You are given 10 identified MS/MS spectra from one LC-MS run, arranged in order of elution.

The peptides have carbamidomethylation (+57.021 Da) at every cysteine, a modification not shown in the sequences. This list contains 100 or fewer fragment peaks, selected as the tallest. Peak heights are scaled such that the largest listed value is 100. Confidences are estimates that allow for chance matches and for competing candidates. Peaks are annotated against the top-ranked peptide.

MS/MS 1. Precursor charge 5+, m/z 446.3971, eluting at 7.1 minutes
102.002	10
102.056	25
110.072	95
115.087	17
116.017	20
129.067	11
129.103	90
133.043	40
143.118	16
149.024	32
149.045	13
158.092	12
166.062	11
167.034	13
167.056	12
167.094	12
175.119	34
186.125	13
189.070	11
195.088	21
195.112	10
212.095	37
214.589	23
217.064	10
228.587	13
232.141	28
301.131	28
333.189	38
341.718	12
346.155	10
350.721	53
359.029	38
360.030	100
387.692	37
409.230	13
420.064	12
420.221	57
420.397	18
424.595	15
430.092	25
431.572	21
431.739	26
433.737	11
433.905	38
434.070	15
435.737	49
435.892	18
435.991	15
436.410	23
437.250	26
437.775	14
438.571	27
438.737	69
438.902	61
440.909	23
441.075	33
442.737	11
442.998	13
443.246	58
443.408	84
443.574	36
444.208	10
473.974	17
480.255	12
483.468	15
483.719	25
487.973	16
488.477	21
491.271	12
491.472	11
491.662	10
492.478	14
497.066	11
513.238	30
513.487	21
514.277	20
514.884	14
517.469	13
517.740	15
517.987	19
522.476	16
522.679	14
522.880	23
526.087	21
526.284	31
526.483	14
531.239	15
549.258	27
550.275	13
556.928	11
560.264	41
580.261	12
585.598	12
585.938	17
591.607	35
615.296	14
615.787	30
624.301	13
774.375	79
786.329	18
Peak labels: 102.06 immonium E, 110.07 immonium H, 133.04 a1, 158.09 y1-NH3, 175.12 y1, 228.59 b4 2+, 232.14 y2, 333.19 y3, 346.16 CGK internal, 387.69 y7 2+, 420.22 y4, 442.74 y8-H2O 2+, 480.26 y9 2+, 549.26 y5, 560.26 y10 2+, 591.61 y16 3+, 615.79 y11-NH3 2+, 624.30 y11 2+, 774.38 y7
Rank 1: CTGHSAEHTQCGKPQESTGR
ID confidence: high
Taxon: Homo sapiens

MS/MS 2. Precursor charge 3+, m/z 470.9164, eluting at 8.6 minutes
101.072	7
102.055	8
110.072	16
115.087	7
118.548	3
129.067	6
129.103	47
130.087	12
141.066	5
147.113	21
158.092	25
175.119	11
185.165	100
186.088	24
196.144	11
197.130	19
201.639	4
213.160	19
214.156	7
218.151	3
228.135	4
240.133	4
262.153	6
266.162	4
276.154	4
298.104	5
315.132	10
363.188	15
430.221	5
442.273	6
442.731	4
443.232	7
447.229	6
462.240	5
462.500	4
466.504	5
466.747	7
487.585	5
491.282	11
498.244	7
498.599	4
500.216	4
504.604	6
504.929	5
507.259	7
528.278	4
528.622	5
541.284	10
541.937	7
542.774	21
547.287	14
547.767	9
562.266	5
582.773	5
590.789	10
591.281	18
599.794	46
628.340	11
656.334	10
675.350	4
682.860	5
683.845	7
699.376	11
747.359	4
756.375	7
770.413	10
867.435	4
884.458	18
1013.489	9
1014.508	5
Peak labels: 102.06 immonium E, 110.07 immonium H, 129.10 y1-H2O, 130.09 y1-NH3, 147.11 y1, 158.09 NA-CO internal, 185.17 a2, 186.09 NA internal, 213.16 b2, 228.14 IN internal, 266.16 HK internal, 276.15 y2, 315.13 NAE internal, 363.19 y3, 442.73 y8 2+, 491.28 y4, 498.24 y9-H2O 2+, 507.26 y9 2+, 542.77 y10 2+, 590.79 y11-H2O 2+, 591.28 y11-NH3 2+, 599.79 y11 2+, 628.34 y5, 656.33 y12 2+, 699.38 y6, 770.41 y7, 867.44 y8-NH3, 884.46 y8, 1013.49 y9
Rank 1: VINAENAAHKSEK
ID confidence: high

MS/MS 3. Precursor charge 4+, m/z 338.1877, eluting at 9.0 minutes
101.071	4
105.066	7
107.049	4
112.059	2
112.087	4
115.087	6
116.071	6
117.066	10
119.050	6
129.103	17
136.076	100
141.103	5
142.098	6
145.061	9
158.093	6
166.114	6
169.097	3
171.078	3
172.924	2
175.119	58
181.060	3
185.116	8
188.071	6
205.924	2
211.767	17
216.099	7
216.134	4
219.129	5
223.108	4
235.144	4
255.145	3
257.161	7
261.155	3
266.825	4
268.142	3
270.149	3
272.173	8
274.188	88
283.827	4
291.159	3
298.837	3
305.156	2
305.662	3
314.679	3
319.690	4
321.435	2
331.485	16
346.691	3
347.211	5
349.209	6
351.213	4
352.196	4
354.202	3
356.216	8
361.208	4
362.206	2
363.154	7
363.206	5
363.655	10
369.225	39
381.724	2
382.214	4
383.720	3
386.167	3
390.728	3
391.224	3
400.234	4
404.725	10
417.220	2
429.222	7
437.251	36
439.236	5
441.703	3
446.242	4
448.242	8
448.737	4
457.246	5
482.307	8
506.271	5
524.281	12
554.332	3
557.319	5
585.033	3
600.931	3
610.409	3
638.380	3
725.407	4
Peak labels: 101.07 immonium Q, 112.09 immonium R-NH3, 117.07 a2, 136.08 immonium Y, 141.10 PA-CO internal, 145.06 b2, 158.09 y1-NH3, 169.10 PA internal, 175.12 y1, 219.13 y3 2+, 257.16 y2-NH3, 274.19 y2, 354.20 b7-H2O 2+, 363.21 b7 2+, 404.73 b8-H2O 2+, 429.22 b4, 437.25 y3, 448.24 b9-H2O 2+, 448.74 b9-NH3 2+, 457.25 b9 2+, 506.27 y4-H2O, 524.28 y4, 557.32 b5, 725.41 b7
Rank 1: SGQRKPATSYVR
ID confidence: high
Taxon: Homo sapiens

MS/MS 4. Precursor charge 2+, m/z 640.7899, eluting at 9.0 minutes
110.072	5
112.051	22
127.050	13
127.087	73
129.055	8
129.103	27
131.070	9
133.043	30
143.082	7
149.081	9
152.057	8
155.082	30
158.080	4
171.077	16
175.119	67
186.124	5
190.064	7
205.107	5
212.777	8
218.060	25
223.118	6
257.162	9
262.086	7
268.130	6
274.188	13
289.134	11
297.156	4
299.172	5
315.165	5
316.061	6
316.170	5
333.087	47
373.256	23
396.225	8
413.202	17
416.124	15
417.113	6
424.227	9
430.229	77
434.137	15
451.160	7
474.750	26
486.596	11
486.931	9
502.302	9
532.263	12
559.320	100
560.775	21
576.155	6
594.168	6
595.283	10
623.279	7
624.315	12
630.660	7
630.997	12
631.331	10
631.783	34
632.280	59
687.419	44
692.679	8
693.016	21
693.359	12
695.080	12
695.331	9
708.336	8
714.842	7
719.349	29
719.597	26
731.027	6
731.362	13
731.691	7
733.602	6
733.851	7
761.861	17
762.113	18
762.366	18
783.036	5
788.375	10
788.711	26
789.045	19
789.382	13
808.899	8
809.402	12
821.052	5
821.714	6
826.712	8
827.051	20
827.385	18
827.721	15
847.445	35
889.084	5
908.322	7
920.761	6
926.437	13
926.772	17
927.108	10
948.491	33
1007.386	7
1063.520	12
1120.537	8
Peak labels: 133.04 a1, 175.12 y1, 186.12 KG internal, 190.06 a2, 218.06 b2, 257.16 y2-NH3, 262.09 TC internal, 274.19 y2, 289.13 CK internal, 297.16 KGE-H2O internal, 315.17 KGE internal, 333.09 b3, 373.26 y3, 416.12 b4-H2O, 424.23 y7 2+, 434.14 b4, 474.75 y8 2+, 502.30 y4, 532.26 y9 2+, 559.32 y5, 560.78 y10 2+, 576.16 b5-H2O, 594.17 b5, 631.78 precursor-H2O 2+, 632.28 precursor-NH3 2+, 687.42 y6, 847.45 y7, 908.32 b8, 948.49 y8, 1007.39 b9, 1063.52 y9, 1120.54 y10
Rank 1: CGDTCKGEVVR
ID confidence: high
Taxon: Homo sapiens

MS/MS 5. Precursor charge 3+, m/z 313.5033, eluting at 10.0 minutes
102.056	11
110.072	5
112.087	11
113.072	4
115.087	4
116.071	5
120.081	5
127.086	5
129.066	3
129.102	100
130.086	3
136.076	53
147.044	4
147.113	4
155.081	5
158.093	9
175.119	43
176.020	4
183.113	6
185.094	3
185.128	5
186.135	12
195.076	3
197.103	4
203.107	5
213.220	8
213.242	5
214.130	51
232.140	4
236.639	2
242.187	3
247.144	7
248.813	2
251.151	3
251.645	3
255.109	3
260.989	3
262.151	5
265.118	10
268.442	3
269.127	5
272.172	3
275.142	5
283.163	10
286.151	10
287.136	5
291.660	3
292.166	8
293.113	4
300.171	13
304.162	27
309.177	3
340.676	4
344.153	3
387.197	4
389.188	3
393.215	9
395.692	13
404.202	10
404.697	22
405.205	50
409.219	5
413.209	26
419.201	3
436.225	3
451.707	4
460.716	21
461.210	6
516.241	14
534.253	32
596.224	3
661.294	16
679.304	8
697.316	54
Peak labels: 102.06 immonium E, 112.09 immonium R-NH3, 136.08 immonium Y, 158.09 y1-NH3, 175.12 y1, 203.11 y3 2+, 242.19 b2, 265.12 YE-CO internal, 286.15 y2-H2O, 287.14 y2-NH3, 292.17 KY internal, 293.11 YE internal, 304.16 y2, 387.20 y3-H2O, 404.20 y6-H2O 2+, 404.70 y6-NH3 2+, 413.21 y6 2+, 516.24 y4-H2O, 534.25 y4, 679.30 y5-H2O, 697.32 y5
Rank 1: LKYETER
ID confidence: high
Taxon: Homo sapiens

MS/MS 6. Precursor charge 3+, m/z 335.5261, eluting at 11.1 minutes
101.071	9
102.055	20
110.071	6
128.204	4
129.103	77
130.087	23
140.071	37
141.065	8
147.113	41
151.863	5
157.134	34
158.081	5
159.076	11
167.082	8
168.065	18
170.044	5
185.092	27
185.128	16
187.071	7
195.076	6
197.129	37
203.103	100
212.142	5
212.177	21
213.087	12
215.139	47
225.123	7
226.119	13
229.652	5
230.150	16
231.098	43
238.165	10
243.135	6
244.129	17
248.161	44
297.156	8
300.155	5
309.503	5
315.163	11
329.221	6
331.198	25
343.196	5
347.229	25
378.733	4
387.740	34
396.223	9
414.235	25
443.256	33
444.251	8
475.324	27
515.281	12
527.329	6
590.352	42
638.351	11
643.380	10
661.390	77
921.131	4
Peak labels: 102.06 immonium E, 129.10 y1-H2O, 130.09 y1-NH3, 147.11 y1, 157.13 LA-CO internal, 159.08 AD-CO internal, 185.13 LA internal, 187.07 AD internal, 203.10 a2, 213.09 b2-H2O, 215.14 EL-CO internal, 225.12 EL-H2O internal, 229.65 y4-NH3 2+, 230.15 y2-H2O, 231.10 b2, 238.17 y4 2+, 243.14 EL internal, 244.13 DK internal, 248.16 y2, 300.16 LAD internal, 329.22 y3-H2O, 331.20 y6 2+, 343.20 DKV internal, 347.23 y3, 378.73 y7-H2O 2+, 387.74 y7 2+, 414.24 ADKV internal, 443.26 y8-H2O 2+, 475.32 y4, 590.35 y5, 643.38 y6-H2O, 661.39 y6
Rank 1: TELADKVTK
ID confidence: high
Taxon: Homo sapiens

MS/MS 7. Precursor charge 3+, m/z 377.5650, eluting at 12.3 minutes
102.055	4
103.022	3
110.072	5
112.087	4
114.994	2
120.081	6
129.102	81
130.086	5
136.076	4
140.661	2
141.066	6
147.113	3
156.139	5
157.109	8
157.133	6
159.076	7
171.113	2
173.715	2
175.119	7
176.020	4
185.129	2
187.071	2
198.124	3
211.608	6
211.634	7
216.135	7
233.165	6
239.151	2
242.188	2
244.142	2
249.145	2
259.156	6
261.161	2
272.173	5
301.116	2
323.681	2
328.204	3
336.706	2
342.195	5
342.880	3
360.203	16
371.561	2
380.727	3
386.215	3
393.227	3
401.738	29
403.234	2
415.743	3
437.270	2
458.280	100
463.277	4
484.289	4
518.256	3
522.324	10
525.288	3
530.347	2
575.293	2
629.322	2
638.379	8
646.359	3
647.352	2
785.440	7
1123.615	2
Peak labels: 112.09 immonium R-NH3, 120.08 immonium F, 157.11 y1-H2O, 175.12 y1, 198.12 b2-H2O, 216.14 b2, 233.17 IF-CO internal, 242.19 KI internal, 261.16 IF internal, 272.17 y2, 328.20 y5 2+, 371.56 precursor-H2O 3+, 386.22 y3, 393.23 y6-NH3 2+, 401.74 y6 2+, 458.28 y7 2+, 522.32 y8 2+, 525.29 y4-NH3, 530.35 IFIR internal, 638.38 y5-NH3, 785.44 y6-NH3
Rank 1: SKIFIRNPR
ID confidence: high
Taxon: Homo sapiens

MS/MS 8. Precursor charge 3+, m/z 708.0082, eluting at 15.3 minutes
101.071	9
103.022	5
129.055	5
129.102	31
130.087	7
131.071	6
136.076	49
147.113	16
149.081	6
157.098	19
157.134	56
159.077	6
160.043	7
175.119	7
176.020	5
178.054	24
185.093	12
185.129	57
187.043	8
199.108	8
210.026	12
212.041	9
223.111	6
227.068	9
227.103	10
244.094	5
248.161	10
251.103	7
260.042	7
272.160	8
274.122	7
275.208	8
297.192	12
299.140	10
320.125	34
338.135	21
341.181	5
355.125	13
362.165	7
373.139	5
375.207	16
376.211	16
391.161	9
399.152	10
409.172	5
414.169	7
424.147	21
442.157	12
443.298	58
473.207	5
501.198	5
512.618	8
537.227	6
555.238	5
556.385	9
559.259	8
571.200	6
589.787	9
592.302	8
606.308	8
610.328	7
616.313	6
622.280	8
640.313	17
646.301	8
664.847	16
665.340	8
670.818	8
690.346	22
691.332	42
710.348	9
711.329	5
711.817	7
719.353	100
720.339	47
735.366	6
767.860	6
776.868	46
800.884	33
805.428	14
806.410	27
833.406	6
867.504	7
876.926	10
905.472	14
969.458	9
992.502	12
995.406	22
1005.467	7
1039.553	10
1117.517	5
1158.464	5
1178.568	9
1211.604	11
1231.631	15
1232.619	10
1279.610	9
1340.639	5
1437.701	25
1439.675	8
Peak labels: 129.10 y1-H2O, 130.09 y1-NH3, 136.08 immonium Y, 147.11 y1, 157.13 a2, 185.13 b2, 272.16 b3, 275.21 y2, 297.19 PAK internal, 320.13 SSY-H2O internal, 338.14 SSY internal, 341.18 b4-H2O, 399.15 PEGD internal, 409.17 ASSY internal, 414.17 SYY internal, 443.30 y4, 501.20 SSYY internal, 556.39 y5, 571.20 PEGDGD internal, 606.31 y12 2+, 710.35 y14-H2O 2+, 719.35 y14 2+, 800.88 y15 2+, 867.50 y8, 969.46 y18 2+, 1039.55 y10, 1211.60 y12, 1340.64 y13, 1437.70 y14
Rank 1: IASSYYPEGDGDSSHLPAKK
ID confidence: high
Taxon: Homo sapiens

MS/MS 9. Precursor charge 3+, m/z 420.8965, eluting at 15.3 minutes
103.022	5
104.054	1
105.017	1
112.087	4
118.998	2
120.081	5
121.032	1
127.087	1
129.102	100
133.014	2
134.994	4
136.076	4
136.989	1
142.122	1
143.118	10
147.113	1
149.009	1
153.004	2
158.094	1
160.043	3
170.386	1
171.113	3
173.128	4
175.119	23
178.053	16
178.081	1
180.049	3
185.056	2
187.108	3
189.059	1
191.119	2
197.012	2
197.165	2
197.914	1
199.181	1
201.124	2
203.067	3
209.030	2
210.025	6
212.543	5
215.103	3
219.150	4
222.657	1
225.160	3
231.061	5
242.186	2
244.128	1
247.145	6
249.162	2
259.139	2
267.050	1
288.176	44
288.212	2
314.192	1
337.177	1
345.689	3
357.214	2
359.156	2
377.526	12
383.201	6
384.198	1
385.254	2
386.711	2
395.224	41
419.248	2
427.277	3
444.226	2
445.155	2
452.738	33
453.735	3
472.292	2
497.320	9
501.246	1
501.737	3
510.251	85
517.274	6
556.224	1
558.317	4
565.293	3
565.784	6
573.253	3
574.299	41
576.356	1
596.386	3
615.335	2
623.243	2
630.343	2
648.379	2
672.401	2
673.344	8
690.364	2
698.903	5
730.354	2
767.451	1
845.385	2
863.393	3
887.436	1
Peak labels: 104.05 immonium M, 112.09 immonium R-NH3, 158.09 y1-NH3, 175.12 y1, 187.11 DV-CO internal, 203.07 DD-CO internal, 215.10 DV internal, 222.66 y3 2+, 225.16 b2-NH3, 231.06 DD internal, 242.19 b2, 244.13 KD internal, 288.18 y4 2+, 314.19 y2-NH3, 337.18 y5-NH3 2+, 345.69 y5 2+, 357.21 b3, 359.16 KDD internal, 383.20 y9 3+, 386.71 y6-NH3 2+, 395.22 y6 2+, 427.28 y3-NH3, 444.23 y7-NH3 2+, 445.16 DDVD internal, 452.74 y7 2+, 501.25 y8-H2O 2+, 501.74 y8-NH3 2+, 510.25 y8 2+, 558.32 y4-NH3, 565.29 y9-H2O 2+, 565.78 y9-NH3 2+, 574.30 y9 2+, 673.34 y5-NH3, 887.44 y7-NH3
Rank 1: LKDDVDMLRR
ID confidence: high
Taxon: Homo sapiens

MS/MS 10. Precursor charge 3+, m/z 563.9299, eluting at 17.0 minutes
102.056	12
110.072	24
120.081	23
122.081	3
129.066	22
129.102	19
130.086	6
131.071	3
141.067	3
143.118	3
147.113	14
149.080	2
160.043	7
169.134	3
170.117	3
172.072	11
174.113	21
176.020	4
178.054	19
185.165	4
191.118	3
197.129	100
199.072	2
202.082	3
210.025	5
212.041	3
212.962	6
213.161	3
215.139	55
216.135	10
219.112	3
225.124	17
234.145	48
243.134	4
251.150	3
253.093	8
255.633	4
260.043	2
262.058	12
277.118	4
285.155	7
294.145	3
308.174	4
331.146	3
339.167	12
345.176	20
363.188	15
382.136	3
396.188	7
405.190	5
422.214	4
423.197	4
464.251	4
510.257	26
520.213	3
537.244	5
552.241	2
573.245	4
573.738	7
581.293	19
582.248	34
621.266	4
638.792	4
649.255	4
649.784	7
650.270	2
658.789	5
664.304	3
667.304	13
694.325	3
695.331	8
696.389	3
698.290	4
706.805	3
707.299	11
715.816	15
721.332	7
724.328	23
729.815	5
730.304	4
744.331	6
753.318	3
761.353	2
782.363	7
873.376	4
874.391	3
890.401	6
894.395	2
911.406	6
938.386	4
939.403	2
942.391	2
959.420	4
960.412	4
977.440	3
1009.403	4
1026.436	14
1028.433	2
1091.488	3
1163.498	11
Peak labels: 102.06 a1, 110.07 immonium H, 120.08 immonium F, 129.10 y1-H2O, 130.09 y1-NH3, 147.11 y1, 172.07 NG internal, 191.12 AF-CO internal, 202.08 SN internal, 215.14 a2, 216.14 y2-H2O, 219.11 AF internal, 225.12 b2-H2O, 234.15 y2, 243.13 b2, 251.15 IH internal, 253.09 HD internal, 255.63 y4 2+, 277.12 FE internal, 285.16 ING internal, 308.17 GIH internal, 339.17 b3-H2O, 345.18 y3-H2O, 363.19 y3, 382.14 HDE internal, 396.19 b4-H2O, 422.21 NGIH internal, 423.20 GIHD internal, 510.26 y4, 573.25 y10-H2O 2+, 573.74 y10-NH3 2+, 581.29 y5, 582.25 y10 2+, 638.79 y11 2+, 658.79 y12-NH3 2+, 664.30 b12 2+, 667.30 y12 2+, 695.33 y6, 715.82 y13-NH3 2+, 724.33 y13 2+, 761.35 b7-H2O, 782.36 y7, 890.40 b8-H2O, 894.40 y8-NH3, 911.41 y8, 977.44 b9-H2O, 1009.40 y9-NH3, 1026.44 y9, 1091.49 b10-H2O, 1163.50 y10
Rank 1: EINGIHDESNAFESK
ID confidence: high
Taxon: Homo sapiens

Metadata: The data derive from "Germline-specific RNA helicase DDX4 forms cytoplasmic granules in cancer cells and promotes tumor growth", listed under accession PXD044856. Species: Homo sapiens. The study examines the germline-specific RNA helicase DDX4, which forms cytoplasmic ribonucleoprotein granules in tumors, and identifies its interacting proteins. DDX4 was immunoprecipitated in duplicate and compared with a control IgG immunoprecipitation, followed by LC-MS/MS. The sample: treatment: anti-DDX4 immunoprecipitation; extract: immunoprecipitate. The digestion used trypsin. Setup: LTQ Orbitrap Elite, HCD.